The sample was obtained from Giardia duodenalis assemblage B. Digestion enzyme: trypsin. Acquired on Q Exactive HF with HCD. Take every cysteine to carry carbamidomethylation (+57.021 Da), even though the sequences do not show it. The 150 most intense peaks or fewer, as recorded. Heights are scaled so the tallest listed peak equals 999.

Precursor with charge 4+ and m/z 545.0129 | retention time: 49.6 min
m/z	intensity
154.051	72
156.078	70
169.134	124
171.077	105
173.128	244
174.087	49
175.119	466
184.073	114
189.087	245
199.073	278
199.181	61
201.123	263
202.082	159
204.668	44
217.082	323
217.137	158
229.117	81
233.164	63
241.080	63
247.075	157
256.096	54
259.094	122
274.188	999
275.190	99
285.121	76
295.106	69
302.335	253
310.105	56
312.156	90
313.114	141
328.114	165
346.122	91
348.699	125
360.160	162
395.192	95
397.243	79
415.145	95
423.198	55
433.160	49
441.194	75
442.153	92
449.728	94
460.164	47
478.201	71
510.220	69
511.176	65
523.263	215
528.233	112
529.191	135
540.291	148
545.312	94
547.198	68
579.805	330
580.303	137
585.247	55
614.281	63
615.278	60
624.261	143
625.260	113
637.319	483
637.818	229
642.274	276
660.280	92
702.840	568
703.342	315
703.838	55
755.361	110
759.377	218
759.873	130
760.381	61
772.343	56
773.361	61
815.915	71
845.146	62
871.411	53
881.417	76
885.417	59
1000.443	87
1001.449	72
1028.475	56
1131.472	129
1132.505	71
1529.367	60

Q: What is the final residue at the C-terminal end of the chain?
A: Arginine [R].

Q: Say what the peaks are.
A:
175.119: y1 +R
274.188: y2 +V
540.291: y4 +HE
348.699: y5++ +R
449.728: y7++ +SD
523.263: y8++ +F
579.805: y9++ +L
637.319: y10++ +D
702.840: y11++ +M
759.377: y12++ +L
815.915: y13++ +L
202.082: b3 +GGS
460.164: b5 +EE
547.198: b6 +S
660.280: b7 +L
773.361: b8 +L
1132.505: b11 +MDL
881.417: y7-NH3
1028.475: y8-NH3
184.073: b3-H2O
313.114: b4-H2O
442.153: b5-H2O
529.191: b6-H2O
642.274: b7-H2O
755.361: b8-H2O
174.087: a3
173.128: internal SL-CO
189.087: internal SE-CO
199.073: internal SE-H2O
201.123: internal SL
217.082: internal SE
229.117: internal DL
241.080: internal EE-H2O
247.075: internal MD
259.094: internal EE
328.114: internal SEE-H2O
346.122: internal SEE
360.160: internal LMD
433.160: internal SEES
275.190: y2 iso1
580.303: y9++ iso1
637.818: y10++ iso1
703.342: y11++ iso1
703.838: y11++ iso2
759.873: y12++ iso1
760.381: y12++ iso2

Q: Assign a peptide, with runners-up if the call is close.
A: GGSEESLLMDLFSDRHEVR (almost certain)